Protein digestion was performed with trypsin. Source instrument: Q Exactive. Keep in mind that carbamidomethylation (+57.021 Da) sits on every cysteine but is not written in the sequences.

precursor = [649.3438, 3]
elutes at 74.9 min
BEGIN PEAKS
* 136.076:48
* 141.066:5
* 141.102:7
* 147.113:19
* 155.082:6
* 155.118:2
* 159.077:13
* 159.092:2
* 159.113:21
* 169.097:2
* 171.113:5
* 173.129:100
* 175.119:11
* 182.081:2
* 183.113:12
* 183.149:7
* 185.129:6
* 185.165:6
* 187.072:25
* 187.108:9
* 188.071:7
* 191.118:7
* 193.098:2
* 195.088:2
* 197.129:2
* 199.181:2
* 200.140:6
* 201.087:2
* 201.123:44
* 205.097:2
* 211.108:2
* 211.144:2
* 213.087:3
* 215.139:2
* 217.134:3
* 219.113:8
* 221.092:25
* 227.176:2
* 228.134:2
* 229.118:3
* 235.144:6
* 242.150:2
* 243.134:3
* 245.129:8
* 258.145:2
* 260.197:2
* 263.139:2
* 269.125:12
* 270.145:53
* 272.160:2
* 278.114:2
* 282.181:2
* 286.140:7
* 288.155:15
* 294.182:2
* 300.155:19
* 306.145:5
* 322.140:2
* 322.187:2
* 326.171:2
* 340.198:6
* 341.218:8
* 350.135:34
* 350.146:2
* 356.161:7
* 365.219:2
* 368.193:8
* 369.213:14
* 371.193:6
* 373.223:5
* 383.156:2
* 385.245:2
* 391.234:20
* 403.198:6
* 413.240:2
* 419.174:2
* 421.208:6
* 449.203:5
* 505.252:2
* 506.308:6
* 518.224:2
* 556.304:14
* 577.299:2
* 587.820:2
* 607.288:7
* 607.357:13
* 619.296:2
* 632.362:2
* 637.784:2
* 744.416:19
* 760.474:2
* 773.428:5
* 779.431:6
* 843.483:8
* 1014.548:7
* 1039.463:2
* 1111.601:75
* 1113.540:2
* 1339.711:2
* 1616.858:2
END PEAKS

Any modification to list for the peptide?
No, there is none to report.

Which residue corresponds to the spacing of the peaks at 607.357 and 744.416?
The match is histidine (H): gap 137.059, residue mass 137.059.

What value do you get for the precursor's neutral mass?
1945.010 Da, found by subtracting 1.00728 from the m/z and multiplying the difference by 3.

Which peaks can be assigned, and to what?
y1+ (175.119), y2+ (322.187), y4+ (506.308), y5+ (607.357), y6+ (744.416), y7+ (843.483), y9+ (1014.548), y10+ (1111.601), y10++ (556.304), y12+ (1339.711), b2+ (201.123), b3+ (288.155), y7-H2O++ (413.240), b2-H2O+ (183.113), b3-H2O+ (270.145), b4-H2O+ (369.213), a2+ (173.129), int. PG (155.082), int. GE-CO (159.077), int. SV-CO (159.113), int. SV-H2O (169.097), int. AL (185.129), int. GE (187.072), int. SV (187.108), int. YG-CO (193.098), int. VP (197.129), int. EV-H2O (211.108), int. YG (221.092), int. EV (229.118), int. VY-CO (235.144), int. VY (263.139), int. PGN (269.125), int. GEV (286.140), int. EVP (326.171), int. YGE (350.135), int. VPGN (368.193), int. VYGE (449.203), int. PGNVH (505.252), Y immonium (136.076)

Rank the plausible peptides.
SLSVYGEVPGNVHTALFR, probability 0.99

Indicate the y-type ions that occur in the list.
y1, y2, y4, y5, y6, y7, y9, y10 and y12.

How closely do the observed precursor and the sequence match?
Taking 649.3425 as the calculated m/z, the error equals +2.0 ppm.

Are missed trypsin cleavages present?
Count: 0.

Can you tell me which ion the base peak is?
The ion at m/z 173.129 is a2+, corresponding to the first 2 residues (SL), charge 1+, minus CO.